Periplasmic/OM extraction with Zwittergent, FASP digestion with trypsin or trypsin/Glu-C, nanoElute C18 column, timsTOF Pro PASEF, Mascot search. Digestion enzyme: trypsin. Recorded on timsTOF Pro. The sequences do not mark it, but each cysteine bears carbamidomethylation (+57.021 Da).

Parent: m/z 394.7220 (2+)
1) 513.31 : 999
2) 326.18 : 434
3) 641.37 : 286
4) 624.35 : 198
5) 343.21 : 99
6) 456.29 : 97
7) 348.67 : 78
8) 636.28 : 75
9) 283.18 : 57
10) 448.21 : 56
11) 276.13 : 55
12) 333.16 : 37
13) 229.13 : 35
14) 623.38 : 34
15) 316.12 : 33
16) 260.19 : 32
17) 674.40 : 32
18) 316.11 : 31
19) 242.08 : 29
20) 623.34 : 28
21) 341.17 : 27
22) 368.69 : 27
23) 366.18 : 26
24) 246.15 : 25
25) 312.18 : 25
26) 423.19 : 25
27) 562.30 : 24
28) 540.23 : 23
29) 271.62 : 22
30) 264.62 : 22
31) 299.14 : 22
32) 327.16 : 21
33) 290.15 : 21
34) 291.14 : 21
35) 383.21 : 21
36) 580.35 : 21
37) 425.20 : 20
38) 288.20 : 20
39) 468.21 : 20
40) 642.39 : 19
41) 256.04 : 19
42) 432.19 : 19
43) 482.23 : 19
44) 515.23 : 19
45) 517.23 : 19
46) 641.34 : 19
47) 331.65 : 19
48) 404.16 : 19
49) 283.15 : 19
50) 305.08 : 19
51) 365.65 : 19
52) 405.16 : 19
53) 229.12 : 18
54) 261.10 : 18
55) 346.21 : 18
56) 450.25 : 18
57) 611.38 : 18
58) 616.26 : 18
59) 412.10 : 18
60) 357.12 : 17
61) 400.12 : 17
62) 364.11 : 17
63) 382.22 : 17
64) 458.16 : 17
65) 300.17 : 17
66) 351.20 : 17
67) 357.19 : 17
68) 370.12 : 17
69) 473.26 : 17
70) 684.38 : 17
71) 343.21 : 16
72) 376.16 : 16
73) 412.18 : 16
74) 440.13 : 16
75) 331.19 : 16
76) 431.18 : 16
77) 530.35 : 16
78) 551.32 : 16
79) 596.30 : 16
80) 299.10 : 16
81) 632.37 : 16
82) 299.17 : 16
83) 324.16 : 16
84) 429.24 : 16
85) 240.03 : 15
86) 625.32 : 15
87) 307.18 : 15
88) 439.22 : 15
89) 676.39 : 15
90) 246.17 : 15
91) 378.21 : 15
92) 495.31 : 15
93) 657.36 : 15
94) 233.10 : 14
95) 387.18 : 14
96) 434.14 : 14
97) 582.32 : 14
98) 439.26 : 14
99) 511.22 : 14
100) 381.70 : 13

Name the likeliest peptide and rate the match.
FQGLPAR (0.98)

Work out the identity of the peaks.
  229.13 y2-17
  246.15 y2
  276.13 b2
  316.12 b3-17
  326.18 y3-17
  333.16 b3
  343.21 y3
  439.26 y4-17
  456.29 y4
  513.31 y5
  624.35 y6-17
  641.37 y6